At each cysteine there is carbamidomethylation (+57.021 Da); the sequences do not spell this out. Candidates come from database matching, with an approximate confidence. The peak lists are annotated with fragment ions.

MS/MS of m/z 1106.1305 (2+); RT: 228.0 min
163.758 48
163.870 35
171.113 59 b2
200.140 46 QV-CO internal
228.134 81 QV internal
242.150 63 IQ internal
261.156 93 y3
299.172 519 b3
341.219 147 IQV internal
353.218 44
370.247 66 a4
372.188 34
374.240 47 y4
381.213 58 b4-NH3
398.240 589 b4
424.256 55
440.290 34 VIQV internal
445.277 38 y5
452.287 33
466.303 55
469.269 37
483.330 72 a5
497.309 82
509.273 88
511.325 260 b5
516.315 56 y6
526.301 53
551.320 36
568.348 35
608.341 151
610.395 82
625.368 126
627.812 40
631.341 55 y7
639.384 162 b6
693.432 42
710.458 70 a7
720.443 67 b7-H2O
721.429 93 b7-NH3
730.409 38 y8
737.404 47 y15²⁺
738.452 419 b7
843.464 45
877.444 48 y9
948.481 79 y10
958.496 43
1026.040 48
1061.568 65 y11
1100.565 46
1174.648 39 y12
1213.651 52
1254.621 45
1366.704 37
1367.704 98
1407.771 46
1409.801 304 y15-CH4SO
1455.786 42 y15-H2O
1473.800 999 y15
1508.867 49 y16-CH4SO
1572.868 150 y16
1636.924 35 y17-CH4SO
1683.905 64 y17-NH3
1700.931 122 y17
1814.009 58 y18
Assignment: GIQVIQVPTTLLAM[Oxidation]VDAAIGGK (99%)
Molecular formula: C98H171N25O30S
Theoretical neutral mass: 2210.2344 Da
Bonds covered: 16 of 21
Observed mass: 2210.246 Da

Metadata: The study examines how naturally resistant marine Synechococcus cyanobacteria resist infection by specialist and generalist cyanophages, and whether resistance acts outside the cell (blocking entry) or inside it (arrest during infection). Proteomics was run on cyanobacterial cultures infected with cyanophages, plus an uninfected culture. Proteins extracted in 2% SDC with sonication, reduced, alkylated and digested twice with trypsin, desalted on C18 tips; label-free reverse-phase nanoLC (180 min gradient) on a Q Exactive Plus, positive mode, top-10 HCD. Recorded for this sample: organism: Synechococcus; treatment: cyanophage infection. The peptides result from digestion with trypsin. Fragmentation | HCD.